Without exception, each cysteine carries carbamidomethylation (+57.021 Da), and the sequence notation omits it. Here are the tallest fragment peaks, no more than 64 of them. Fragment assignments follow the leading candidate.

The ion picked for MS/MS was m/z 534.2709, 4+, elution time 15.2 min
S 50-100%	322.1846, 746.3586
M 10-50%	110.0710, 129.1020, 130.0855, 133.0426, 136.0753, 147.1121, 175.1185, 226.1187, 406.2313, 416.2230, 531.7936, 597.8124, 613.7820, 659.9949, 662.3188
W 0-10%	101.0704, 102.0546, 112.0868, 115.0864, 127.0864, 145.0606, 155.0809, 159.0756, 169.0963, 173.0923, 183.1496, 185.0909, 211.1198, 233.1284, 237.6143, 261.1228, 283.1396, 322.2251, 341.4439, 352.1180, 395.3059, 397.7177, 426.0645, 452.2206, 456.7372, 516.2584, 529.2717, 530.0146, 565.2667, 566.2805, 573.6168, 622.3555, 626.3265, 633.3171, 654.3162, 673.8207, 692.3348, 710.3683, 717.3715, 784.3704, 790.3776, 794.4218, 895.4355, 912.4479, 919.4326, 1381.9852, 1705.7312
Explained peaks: 175.1185 is y_1 +R, 416.2230 is y_4 +PSG, 322.1846 is y_6++ +AR, 912.4479 is y_9 +PGD, 456.7372 is y_9++, 565.2667 is y_11++ +GC, 613.7820 is y_12++ +P, 662.3188 is y_13++ +P, 659.9949 is y_20+++, 406.2313 is b_8++, 531.7936 is b_11++ +PPG, 746.3586 is b_15++, 573.6168 is b_17+++ +AR, 626.3265 is y_6-NH3, 895.4355 is y_9-NH3, 794.4218 is b_8-NH3, 397.7177 is b_8-NH3++, 530.0146 is p-NH3++++, 127.0864 is int GP-CO, 145.0606 is int SG, 155.0809 is int GP, 159.0756 is int AS, 169.0963 is int PA, 185.0909 is int PS, 112.0868 is immonium R-NH3, 133.0426 is immonium C(cam)
Call: RVRPASSGPPGCPGDARPSGR
Probability: 90%
Modifications: only the fixed ones
Elemental formula: C86H144N34O28S
Calculated monoisotopic mass: 2133.0610 Da
Precursor error: -3.0 ppm
Matched intensity: 55%
Cleavages seen: 9 of 20
Precursor neutral mass: 2133.054 Da
Stretches of unproven order: V2-G8, P13-D15, A16-R17, P18-G20

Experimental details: Recorded for this sample: run type: standard. Note that fragmentation was by HCD. No biological sample was used; the peptides were synthesised.